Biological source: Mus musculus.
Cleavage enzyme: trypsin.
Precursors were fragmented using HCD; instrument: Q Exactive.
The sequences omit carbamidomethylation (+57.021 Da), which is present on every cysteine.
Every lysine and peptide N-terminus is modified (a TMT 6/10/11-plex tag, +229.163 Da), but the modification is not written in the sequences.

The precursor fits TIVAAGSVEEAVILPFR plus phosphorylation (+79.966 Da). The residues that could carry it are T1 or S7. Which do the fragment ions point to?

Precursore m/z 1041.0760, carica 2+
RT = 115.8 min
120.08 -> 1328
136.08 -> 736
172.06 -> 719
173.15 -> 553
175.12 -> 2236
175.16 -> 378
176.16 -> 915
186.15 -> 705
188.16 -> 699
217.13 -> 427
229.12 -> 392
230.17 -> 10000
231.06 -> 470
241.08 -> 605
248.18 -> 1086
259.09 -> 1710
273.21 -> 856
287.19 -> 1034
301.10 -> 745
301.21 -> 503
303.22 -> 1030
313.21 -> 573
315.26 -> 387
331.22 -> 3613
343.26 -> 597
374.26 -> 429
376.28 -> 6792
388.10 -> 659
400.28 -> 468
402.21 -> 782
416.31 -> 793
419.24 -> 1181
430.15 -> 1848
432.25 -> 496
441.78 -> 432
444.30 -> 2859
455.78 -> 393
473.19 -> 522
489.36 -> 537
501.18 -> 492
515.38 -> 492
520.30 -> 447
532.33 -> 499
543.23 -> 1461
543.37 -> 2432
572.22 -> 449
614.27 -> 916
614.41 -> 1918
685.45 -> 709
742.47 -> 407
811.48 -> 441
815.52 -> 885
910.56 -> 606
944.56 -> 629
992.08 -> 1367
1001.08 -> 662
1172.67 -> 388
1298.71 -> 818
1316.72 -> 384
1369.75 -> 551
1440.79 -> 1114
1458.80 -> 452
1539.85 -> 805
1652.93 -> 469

S7 is the site: TIVAAGS[+79.9663]VEEAVILPFR. Supporting ion data: b1+ at 331.22, b2+ at 444.30 and b3+ at 543.37. Fit: S7, not T1.

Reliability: 0.90
Peak assignments:
- 230.17: whole tag
- 331.22: b1+
- 444.30: b2+
- 543.37: b3+
- 175.12: y1+
- 614.41: b4+
- 259.09: internal-EE
- 992.08: parent-H3PO4++
- 120.08: imm F
- 419.24: y3+
- 1440.79: y14-H3PO4+
- 303.22: a1+
- 815.52: y7+
- 1298.71: y12-H3PO4+
- 1539.85: y15-H3PO4+
- 416.31: a2+
- 402.21: y3-NH3+
- 685.45: b5+
- 944.56: y8+
- 910.56: b8-H3PO4+
- 241.08: internal-EE-H2O
- 1369.75: y13-H3PO4+
- 532.33: y4+
- 515.38: a3+
- 1652.93: y16-H3PO4+
- 811.48: b7-H3PO4+
- 742.47: b6+
- 229.12: internal-VE
- 1172.67: y10+